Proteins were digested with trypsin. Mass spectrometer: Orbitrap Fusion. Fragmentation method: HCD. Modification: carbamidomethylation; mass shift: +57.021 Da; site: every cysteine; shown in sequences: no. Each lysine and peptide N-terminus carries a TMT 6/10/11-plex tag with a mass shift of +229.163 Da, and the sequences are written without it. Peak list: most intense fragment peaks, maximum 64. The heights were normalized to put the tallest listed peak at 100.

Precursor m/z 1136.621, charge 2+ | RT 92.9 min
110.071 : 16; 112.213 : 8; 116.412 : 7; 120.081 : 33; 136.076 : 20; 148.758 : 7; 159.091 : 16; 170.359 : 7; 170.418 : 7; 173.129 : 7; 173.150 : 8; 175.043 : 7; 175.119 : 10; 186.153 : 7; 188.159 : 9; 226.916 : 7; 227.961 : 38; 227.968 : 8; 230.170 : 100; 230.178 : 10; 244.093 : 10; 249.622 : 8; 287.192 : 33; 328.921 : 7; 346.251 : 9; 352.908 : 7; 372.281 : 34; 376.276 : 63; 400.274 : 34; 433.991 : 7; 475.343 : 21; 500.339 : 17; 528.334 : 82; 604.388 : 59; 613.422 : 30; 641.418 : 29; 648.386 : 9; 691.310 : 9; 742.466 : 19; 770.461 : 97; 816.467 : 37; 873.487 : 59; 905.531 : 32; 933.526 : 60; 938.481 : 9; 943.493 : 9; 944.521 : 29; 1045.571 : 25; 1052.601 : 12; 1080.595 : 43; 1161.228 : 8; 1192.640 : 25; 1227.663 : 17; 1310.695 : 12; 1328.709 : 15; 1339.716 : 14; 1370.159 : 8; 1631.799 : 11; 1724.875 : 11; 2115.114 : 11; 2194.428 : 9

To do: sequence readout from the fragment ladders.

Taking the precursor at m/z 1136.621 with its charge of 2+, we get a neutral mass of 2271.227 Da.

With water plus a proton (19.018) as the starting point, the y ladder from the C-terminus reads:
y1 376.276: +357.258 = K(+229.16)
y2 475.343: +99.067 = V
y3 604.388: +129.045 = E
y5 816.467: +212.079 = possibly D + P (order not shown)
y6 873.487: +57.020 = G
y7 944.521: +71.034 = A
y8 1045.571: +101.050 = T
y9 1192.640: +147.069 = F
y10 1339.716: +147.076 = F
Subtract the last y ion from the whole peptide (MH+): 932.52 = an unassigned stretch

The b series is read from the N-terminus and starts from a proton (1.007):
b1 287.192: +286.185 = G with the terminal +229.16
b2 400.274: +113.082 = L/I
b3 528.334: +128.060 = Q
b4 641.418: +113.084 = L/I
b5 770.461: +129.043 = E
b6 933.526: +163.065 = Y
b7 1080.595: +147.069 = F
b8 1227.663: +147.068 = F
b9 1328.709: +101.046 = T

Together the steps give GLQLEYFFTAG[gap 212.079]EVK, with each open stretch written as its mass. I and L are not distinguished.

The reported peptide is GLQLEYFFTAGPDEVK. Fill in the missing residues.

212.079 = PD (calculated 212.080)
The peptide's calculated mass is 2271.219 Da.

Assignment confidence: high
Ions assigned: 120.08 Imm-F; 136.08 Imm-Y; 230.17 intact tag; 287.19 b1; 372.28 a2; 376.28 y1; 400.27 b2; 475.34 y2; 500.34 a3; 528.33 b3; 604.39 y3; 613.42 a4; 641.42 b4; 742.47 a5; 770.46 b5; 816.47 y5; 873.49 y6; 905.53 a6; 933.53 b6; 944.52 y7; 1045.57 y8; 1052.60 a7; 1080.60 b7; 1192.64 y9; 1227.66 b8; 1310.70 b9-H2O; 1328.71 b9; 1339.72 y10